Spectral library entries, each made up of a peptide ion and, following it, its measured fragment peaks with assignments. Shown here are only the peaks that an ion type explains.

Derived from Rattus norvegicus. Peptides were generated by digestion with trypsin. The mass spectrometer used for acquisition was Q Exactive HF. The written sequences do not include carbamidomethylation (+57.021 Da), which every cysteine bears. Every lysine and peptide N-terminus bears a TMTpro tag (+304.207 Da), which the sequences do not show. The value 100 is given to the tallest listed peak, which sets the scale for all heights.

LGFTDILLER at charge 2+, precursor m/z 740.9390
  120.081 = 29 immonium F
  175.119 = 50 y1
  304.162 = 6 y2
  305.215 = 24 cleaved tag
  390.304 = 13 a1
  400.219 = 7 y3-NH3
  417.247 = 6 y3
  418.299 = 26 b1
  475.320 = 10 b2
  530.331 = 10 y4
  622.390 = 11 b3
  643.414 = 100 y5
  838.463 = 74 b5
  951.549 = 13 b6
  1006.560 = 7 y8
  1063.574 = 36 y9
Posterior probability: 99%

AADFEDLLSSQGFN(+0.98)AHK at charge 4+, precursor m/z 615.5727
  110.071 = 8 immonium H
  120.081 = 46 immonium F
  201.123 = 8 int(LS)
  227.066 = 5 int(ED-H2O)
  229.118 = 3 int(DL)
  245.077 = 5 int(ED)
  277.118 = 4 int(FE)
  294.693 = 8 y2²⁺
  305.214 = 7 cleaved tag
  376.252 = 10 b1
  392.145 = 6 int(DFE)
  447.288 = 10 b2
  451.320 = 33 y1
  562.315 = 69 b3
  588.378 = 23 y2
  659.415 = 19 y3
  681.389 = 4 a4
  709.384 = 42 b4
  774.442 = 18 y4
  838.426 = 14 b5
  921.511 = 8 y5
  935.441 = 4 b6-H2O
  953.453 = 100 b6
  978.532 = 23 y6
  1066.538 = 14 b7
  1089.565 = 13 y7-NH3
  1106.591 = 5 y7
  1175.620 = 4 y8-H2O
  1193.623 = 20 y8
  1262.641 = 8 y9-H2O
  1280.655 = 48 y9
  1375.724 = 5 y10-H2O
  1393.739 = 20 y10
  1621.850 = 3 y12
Posterior probability: 99%